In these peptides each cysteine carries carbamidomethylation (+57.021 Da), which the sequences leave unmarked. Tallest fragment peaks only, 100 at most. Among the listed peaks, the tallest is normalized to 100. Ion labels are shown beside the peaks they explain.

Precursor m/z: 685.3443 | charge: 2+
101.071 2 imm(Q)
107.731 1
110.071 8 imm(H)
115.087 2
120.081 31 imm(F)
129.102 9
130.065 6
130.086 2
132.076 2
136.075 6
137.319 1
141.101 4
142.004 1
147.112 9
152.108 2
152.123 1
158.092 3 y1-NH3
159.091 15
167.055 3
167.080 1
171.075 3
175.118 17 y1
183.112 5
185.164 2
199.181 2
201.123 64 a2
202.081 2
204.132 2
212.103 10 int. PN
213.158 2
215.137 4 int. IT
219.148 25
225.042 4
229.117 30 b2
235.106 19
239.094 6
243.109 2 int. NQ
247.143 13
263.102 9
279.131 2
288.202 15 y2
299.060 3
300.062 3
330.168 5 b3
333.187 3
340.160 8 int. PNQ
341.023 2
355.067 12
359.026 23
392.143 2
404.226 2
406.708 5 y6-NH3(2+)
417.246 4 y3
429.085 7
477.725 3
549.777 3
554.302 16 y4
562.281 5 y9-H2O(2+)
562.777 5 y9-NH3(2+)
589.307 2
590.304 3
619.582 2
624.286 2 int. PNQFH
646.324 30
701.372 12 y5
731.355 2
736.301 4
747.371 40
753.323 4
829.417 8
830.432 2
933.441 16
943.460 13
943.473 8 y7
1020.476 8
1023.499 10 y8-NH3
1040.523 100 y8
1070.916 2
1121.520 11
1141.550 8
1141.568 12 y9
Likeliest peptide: DITPNQFHELR
Reliability: secure
Mods: none; Monoisotopic mass: 1368.6786 Da; Mass error: -3.3 ppm; Matched intensity: 50%; Cleavages seen: 8 of 10; Source protein: Lysine--tRNA ligase (DASC09_045030, A0AAV5QQV0); Position in protein: 64-74; Precursor neutral mass: 1368.674 Da; Stretches of unproven order: D1-I2, N5-Q6

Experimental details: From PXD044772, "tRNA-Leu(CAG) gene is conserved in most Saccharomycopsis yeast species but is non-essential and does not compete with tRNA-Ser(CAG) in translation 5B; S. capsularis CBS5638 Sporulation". Species sampled: Saccharomycopsis capsularis. Recorded for this sample: strain: CBS5638; material: cells; treatment: sporulation; time: 24 days; medium: YM agar. Digestion protease: trypsin. Spectra from Q Exactive. Peaks come from MaxQuant's processed lists, in which most multiply charged fragments are given as 1+.